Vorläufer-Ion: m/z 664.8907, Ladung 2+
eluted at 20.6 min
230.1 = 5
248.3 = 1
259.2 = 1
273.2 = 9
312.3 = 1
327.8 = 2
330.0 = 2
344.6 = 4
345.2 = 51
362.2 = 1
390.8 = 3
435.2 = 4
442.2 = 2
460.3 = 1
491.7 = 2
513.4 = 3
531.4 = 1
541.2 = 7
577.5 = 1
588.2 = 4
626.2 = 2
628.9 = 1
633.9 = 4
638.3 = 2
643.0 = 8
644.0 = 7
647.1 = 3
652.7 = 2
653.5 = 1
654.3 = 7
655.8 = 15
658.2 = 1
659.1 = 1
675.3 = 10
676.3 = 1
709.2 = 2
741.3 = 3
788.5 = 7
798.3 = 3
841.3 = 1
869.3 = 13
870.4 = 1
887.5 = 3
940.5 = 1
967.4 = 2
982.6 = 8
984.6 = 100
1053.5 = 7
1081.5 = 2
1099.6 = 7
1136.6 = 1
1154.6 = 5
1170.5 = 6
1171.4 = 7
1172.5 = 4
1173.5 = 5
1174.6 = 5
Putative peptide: [TMT6plex]-DPVLSGAIATR
Probability correct: 0.99
Modified residues: a TMT 6/10/11-plex tag on the N-terminus
Elemental formula: C55[13C]4H102N15[15N]O18
Calculated monoisotopic mass: 1327.7663 Da
Explained intensity: 67%
Bond coverage: 10 of 10
Species: Mus musculus
Observed mass: 1327.767 Da
Residues whose order the peaks leave open: none
Labelled peaks: 345.2 b1, 541.2 b3, 588.2 y6, 654.3 b4, 655.8 precursor-H2O(2+), 675.3 y7, 676.3 y7 iso1, 741.3 b5, 788.5 y8, 798.3 b6, 869.3 b7, 887.5 y9, 967.4 y10-NH3, 982.6 b8, 984.6 y10, 1053.5 b9, 1154.6 b10

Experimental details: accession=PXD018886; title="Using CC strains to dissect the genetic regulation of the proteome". Organism(s): Mus musculus. Liver proteomes from male and female mice of 58 Collaborative Cross inbred strains were profiled to study genetic and sex regulation of protein abundance and map protein QTLs. Samples were multiplexed in twelve TMT11plex sets with a pooled reference channel, each fractionated before LC-MS/MS. Sample conditions: material: liver; strain: Collaborative Cross inbred strains (mixed); mixed: 10 Collaborative Cross mice of both sexes plus pooled reference channel. The peptides come from proteins digested with trypsin. Instrument: Orbitrap Fusion Lumos; fragmentation: CID. MS2 resolution: low (0.5 m/z tolerance).